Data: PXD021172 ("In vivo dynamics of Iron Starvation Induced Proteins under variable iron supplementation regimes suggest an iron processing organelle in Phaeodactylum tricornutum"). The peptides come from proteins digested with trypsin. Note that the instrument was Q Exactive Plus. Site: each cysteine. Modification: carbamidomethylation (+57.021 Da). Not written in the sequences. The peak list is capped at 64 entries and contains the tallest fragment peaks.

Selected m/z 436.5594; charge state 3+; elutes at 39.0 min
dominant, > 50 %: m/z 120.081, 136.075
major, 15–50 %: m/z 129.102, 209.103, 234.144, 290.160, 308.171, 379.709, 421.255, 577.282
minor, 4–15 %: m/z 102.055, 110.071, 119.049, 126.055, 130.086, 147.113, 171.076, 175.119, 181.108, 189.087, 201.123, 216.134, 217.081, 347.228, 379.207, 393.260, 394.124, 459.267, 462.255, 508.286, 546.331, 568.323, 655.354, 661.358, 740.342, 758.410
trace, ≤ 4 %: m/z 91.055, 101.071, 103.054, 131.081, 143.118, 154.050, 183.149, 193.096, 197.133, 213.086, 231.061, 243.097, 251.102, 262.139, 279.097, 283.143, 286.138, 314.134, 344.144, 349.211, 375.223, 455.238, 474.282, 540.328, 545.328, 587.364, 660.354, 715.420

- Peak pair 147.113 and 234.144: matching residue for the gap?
  The match is serine (S): gap 87.031, residue mass 87.032.

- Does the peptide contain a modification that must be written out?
  Nope.

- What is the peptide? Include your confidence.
  HAVIFYDDLSK (confidence 99%)

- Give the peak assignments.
  110.071 → immonium H
120.081 → immonium F
129.102 → y1-H2O
130.086 → y1-NH3
136.075 → immonium Y
147.113 → y1
181.108 → a2
201.123 → internal-LS
209.103 → b2
216.134 → y2-H2O
231.061 → internal-DD
234.144 → y2
251.102 → internal-YD-CO
279.097 → internal-YD
290.160 → b3-H2O
308.171 → b3
344.144 → internal-DDL
347.228 → y3
393.260 → a4
394.124 → internal-YDD
421.255 → b4
462.255 → y4
540.328 → a5
568.323 → b5
577.282 → y5
740.342 → y6

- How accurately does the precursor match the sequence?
  From the calculated m/z, 436.5592, an error of +0.5 ppm follows.

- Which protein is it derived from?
  ATP synthase subunit alpha (PTTT1_LOCUS15819, A0A8J9S2W4), residues 275 to 285; number of other genes with the same peptide: 1.